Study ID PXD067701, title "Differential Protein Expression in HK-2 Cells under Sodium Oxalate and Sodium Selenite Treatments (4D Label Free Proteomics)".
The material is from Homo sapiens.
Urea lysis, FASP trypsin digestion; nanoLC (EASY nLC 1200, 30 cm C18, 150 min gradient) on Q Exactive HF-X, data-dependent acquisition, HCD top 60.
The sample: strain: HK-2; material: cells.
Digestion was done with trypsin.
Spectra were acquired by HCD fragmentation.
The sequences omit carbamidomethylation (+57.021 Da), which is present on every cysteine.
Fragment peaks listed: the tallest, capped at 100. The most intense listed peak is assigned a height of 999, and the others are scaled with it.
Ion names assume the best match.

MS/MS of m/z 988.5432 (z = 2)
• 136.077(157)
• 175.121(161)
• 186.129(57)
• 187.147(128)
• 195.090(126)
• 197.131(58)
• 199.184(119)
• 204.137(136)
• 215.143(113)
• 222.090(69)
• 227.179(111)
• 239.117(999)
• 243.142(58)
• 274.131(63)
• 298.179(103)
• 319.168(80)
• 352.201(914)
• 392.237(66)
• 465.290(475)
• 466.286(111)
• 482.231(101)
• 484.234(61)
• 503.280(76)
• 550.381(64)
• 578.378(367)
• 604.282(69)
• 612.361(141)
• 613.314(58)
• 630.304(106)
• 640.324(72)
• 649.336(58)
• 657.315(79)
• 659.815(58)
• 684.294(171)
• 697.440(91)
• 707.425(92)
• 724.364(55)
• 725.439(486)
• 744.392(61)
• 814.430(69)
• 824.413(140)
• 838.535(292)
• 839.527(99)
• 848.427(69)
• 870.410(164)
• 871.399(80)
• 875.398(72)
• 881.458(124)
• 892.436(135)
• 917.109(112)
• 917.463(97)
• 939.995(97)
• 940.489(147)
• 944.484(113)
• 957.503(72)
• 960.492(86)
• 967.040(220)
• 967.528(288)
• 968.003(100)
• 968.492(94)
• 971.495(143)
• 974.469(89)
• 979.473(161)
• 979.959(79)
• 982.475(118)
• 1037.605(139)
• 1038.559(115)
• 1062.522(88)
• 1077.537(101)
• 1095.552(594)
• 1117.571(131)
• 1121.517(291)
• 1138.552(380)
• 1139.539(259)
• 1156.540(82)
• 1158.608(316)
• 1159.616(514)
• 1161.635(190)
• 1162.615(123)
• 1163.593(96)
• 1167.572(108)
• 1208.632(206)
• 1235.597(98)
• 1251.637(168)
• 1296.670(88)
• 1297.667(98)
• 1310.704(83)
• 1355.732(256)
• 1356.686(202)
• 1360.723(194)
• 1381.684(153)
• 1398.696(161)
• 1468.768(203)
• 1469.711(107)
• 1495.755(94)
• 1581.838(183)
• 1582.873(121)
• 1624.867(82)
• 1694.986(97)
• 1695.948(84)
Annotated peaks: y2 at 204.137; y3 at 319.168; y4 at 482.231; y6 at 684.294; y8 at 870.410; y10 at 1138.552; y11 at 1251.637; y12 at 1398.696; y14 at 1624.867; b2 at 239.117; b3 at 352.201; b4 at 465.290; b5 at 578.378; b6 at 725.439; b7 at 838.535; y10-NH3 at 1121.517; y12-NH3 at 1381.684; b6-H2O at 707.425; a5 at 550.381; Imm-Y at 136.077
Proposed sequence: THILLFLPK(+43.01)SVSDYDGK
How sure: good
Chemical formula: C91H142N22O27
Precursor mass error: +15.4 ppm
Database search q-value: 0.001
Protein's organism: Homo sapiens
Order taken from the database: T1-H2, P8-K9, S10-V11, S12-D13, G16-K17